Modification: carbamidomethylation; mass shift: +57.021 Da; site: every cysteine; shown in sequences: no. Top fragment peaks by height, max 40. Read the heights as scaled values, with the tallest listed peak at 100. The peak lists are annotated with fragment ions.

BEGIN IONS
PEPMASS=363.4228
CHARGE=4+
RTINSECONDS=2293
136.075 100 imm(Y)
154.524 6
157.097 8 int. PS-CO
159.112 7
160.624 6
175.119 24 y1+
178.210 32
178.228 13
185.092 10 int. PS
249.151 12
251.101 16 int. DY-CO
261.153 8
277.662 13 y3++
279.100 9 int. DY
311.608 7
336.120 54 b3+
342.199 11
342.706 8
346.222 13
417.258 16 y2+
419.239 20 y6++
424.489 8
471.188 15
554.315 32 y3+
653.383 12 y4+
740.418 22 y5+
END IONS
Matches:
  YGDYDPSVHK[+114.0429]R | 99%
Chemical formula: C63H91N19O21
Monoisotopic mass: 1449.6637 Da
Matched intensity: 70%
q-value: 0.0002
Protein: Merlin (NF2, P35240)
Taxon: Homo sapiens
Neutral mass: 1449.662 Da

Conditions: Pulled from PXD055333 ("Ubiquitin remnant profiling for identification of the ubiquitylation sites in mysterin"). This one is from Homo sapiens. Sample details: strain: HEK293T; material: cells; genotype: mysterin RING finger and ATPase mutant (H4014N/K2426A/K2775A) overexpression; extract: K-ε-GG ubiquitin remnant peptide enrichment. Proteolysis: trypsin. Peptides were fragmented with HCD and the spectra were recorded on Orbitrap Fusion Lumos.